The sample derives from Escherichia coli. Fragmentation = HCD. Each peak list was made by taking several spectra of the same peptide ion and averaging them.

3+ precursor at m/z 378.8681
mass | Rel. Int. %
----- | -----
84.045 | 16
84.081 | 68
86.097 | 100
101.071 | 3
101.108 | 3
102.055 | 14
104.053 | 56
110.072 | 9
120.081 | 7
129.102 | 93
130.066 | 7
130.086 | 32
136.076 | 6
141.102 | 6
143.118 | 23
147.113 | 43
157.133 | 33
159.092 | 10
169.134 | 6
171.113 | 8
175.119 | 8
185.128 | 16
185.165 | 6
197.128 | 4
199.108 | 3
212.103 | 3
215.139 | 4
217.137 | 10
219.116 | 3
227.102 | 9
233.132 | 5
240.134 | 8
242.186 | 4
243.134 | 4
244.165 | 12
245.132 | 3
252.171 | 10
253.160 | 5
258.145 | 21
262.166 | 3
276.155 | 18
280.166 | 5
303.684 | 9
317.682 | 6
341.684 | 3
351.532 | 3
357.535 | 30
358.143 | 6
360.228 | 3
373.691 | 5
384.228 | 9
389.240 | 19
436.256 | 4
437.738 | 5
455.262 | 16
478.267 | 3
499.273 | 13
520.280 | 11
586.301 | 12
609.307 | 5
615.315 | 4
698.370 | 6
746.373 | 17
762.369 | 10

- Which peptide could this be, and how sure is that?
  M(ox)LKPEMIEK, 0.98

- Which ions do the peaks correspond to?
    147.113 y1 +K
  276.155 y2 +E
  389.240 y3 +I
  520.280 y4 +M
  437.738 y7++ +KPE
  615.315 b5
  129.102 y1-H2O
  130.086 y1-NH3
  258.145 y2-H2O
  197.128 b2-CH4SO
  233.132 a2
  357.535 precursor-CH4SO+++
  358.143 int PEM
  84.045 imm(E-H2O)
  84.081 imm(K-NH3)
  86.097 imm(L/I)
  101.108 imm(K)
  102.055 imm(E)
  104.053 imm(M)

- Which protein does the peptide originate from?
  Bacterial non-heme ferritin (ftnA, P0A998), residues 1 to 9.

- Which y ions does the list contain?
  y1, y2, y3, y4 and y7.

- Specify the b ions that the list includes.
  b5.

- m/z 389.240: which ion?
  For m/z 389.240, the assignment is y3: the last 3 residues (IEK), charge 1+.